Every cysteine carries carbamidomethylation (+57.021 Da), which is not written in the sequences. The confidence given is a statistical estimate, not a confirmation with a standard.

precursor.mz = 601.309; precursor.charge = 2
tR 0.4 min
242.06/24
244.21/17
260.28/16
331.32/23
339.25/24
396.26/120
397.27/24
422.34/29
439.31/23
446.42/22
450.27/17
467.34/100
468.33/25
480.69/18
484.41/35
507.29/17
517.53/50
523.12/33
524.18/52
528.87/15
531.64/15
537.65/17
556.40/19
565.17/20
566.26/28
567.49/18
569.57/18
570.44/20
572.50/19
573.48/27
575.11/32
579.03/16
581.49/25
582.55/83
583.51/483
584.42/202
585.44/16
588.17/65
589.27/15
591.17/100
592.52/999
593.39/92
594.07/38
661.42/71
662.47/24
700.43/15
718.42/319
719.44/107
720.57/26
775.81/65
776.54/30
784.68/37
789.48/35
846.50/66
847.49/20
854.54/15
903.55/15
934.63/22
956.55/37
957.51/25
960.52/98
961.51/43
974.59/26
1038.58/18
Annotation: 331.32: y3 +LAK; 446.42: y4 +D; 661.42: y7 +GSA; 718.42: y8 +G; 789.48: y9 +A; 846.50: y10 +G; 960.52: y11 +N; 484.41: b5; 339.25: b3-NH3; 396.26: b4-NH3; 467.34: b5-NH3; 570.44: a7; 956.55: a11; 592.52: prec-H2O(2+); 397.27: b4-NH3+i; 468.33: b5-NH3+i; 662.47: y7+i; 719.44: y8+i; 847.49: y10+i; 961.51: y11+i
What it could be:
1) QLNGAGGSADLAK - 0.99
Formula: C49H84N16O19
Explained intensity: 53%
Precursor neutral mass: 1200.603 Da
Order not fixed by the main ion series: Q1-L2, G7-A9, L11-K13

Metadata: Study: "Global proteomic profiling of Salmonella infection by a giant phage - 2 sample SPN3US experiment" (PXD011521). Protease used: trypsin. Instrument = LTQ Orbitrap Velos. Fragment masses are of low resolution, good to about 0.5 m/z.